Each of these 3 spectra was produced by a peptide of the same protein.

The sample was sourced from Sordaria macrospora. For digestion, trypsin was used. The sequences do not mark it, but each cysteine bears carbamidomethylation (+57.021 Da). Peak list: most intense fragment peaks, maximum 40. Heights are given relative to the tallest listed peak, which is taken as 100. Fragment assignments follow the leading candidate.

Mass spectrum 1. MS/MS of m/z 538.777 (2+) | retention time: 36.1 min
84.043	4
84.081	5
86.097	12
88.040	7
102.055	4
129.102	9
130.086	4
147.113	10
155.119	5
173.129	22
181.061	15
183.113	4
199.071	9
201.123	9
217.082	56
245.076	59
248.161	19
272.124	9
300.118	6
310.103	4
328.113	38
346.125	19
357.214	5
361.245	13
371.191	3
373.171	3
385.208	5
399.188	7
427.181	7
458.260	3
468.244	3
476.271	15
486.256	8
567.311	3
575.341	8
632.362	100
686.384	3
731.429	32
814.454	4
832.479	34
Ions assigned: 84.043 immonium E-18, 84.081 immonium K-17, 86.097 immonium L/I, 88.040 a1, 102.055 immonium E, 129.102 y1-18, 130.086 y1-17, 147.113 y1, 173.129 int TV-28, 183.113 int TV-18, 201.123 int TV, 217.082 a2, 245.076 b2, 248.161 y2, 272.124 int GVD, 328.113 b3-18, 346.125 b3, 357.214 y7-18^2+, 361.245 y3, 371.191 int VGVD, 385.208 int GVDL, 427.181 b4-18, 458.260 y4-18, 476.271 y4, 575.341 y5, 632.362 y6, 731.429 y7, 832.479 y8
Top candidate: DETVGVDLTK
Confidence: 99%

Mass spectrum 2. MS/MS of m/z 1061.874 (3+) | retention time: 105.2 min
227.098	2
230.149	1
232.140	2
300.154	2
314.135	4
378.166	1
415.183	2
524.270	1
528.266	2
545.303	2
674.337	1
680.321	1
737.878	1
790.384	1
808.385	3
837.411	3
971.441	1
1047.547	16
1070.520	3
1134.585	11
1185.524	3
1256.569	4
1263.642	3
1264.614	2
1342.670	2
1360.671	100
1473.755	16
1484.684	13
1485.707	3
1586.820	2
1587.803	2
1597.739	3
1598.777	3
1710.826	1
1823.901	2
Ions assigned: 230.149 b2, 232.140 y2, 300.154 int DAL, 314.135 int PES, 378.166 int YVD, 415.183 int DALD, 524.270 y9^2+, 545.303 y5, 674.337 y6, 680.321 b6, 790.384 b7-18, 808.385 b7, 837.411 y7, 971.441 b8, 1047.547 y9, 1070.520 b9, 1134.585 y10, 1185.524 b10, 1256.569 b11, 1263.642 y11, 1342.670 y12-18, 1360.671 y12, 1473.755 y13, 1484.684 b13, 1586.820 y14, 1710.826 b15
Top candidate: TKAESYQYVDALDLILPESPIYEAIEGR
Confidence: 99%

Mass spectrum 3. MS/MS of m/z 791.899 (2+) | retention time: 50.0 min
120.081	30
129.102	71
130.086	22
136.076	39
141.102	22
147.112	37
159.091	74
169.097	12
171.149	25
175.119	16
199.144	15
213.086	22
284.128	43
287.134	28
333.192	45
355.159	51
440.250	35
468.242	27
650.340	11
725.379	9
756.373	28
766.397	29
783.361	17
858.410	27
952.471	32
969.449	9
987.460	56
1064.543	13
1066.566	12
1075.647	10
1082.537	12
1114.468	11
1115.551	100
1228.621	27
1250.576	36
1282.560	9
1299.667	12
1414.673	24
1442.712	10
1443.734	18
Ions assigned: 120.081 immonium F, 129.102 y1-18, 130.086 y1-17, 136.076 immonium Y, 141.102 a2, 147.112 y1, 159.091 immonium W, 169.097 b2, 213.086 int PD, 284.128 b3, 333.192 y2, 355.159 b4, 440.250 a5, 468.242 b5, 650.340 y10^2+, 725.379 b7, 756.373 y12^2+, 858.410 y6, 969.449 y7-18, 987.460 y7, 1115.551 y8, 1228.621 y9, 1299.667 y10, 1414.673 y11
Top candidate: APDAIKETFNYWK
Confidence: 99%

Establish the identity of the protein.
Uncharacterized protein (SMACR_08610, A0A8S8ZIB3).

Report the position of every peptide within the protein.
TKAESYQYVDALDLILPESPIYEAIEGR (126-153), APDAIKETFNYWK (806-818), DETVGVDLTK (878-887).

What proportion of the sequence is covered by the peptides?
3% of the protein: 51 of 1460 residues.